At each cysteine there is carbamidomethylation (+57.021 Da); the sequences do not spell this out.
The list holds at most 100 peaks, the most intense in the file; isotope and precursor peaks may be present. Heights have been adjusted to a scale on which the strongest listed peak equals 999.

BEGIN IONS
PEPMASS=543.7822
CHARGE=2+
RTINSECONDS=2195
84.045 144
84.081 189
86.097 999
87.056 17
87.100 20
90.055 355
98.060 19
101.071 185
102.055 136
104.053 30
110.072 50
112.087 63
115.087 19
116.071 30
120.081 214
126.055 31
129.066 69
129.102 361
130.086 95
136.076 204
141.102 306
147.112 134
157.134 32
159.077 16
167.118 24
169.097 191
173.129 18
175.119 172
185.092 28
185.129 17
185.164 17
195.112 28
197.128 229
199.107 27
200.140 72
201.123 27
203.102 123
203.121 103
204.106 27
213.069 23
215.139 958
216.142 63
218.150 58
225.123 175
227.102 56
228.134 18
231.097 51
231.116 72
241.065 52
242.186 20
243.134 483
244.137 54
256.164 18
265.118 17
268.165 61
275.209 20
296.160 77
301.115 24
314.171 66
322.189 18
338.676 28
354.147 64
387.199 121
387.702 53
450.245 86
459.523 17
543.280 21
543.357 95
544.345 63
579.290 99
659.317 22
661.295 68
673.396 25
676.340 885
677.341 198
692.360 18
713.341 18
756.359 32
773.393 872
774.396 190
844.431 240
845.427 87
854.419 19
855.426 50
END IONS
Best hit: ELAPPEQFR
Posterior probability: 99%
Modifications: none
Calculated monoisotopic mass: 1085.5506 Da
Mass error: -0.7 ppm
Bond coverage: 7 of 8
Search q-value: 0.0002
Protein: Kdo(2)-lipid A phosphoethanolamine 7''-transferase (eptB, P37661)
Protein's organism: Escherichia coli
Residues the ladder does not order: E1-L2
Matched peaks: imm E-18 = 84.045, imm L/I = 86.097, imm L/I+i = 87.100, imm Q = 101.071, a1 = 102.055, imm R-17 = 112.087, imm F = 120.081, internal AP-28 = 141.102, internal LA-28 = 157.134, internal PP-28 = 167.118, internal AP = 169.097, y1 = 175.119, internal LA = 185.129, internal PP = 195.112, internal PE-28 = 199.107, a2 = 215.139, a2+i = 216.142, b2-18 = 225.123, internal PE = 227.102, b2 = 243.134, b2+i = 244.137, b3-18 = 296.160, b3 = 314.171, y2 = 322.189, y5^2 = 338.676, y6^2 = 387.199, y6^2+i = 387.702, y3 = 450.245, y4 = 579.290, y5-17 = 659.317, y5 = 676.340, y5+i = 677.341, y6-17 = 756.359, y6 = 773.393, y6+i = 774.396, y7 = 844.431, y7+i = 845.427

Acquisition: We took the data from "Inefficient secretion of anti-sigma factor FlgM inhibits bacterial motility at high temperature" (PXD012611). The analysed material came from Escherichia coli. Experimental condition: run type: fraction series; material: cells; pool: peptides of all growth temperatures (37°C and 42°C); extract: high pH reversed-phase peptide fraction. The protease here was trypsin. Source instrument: Q Exactive.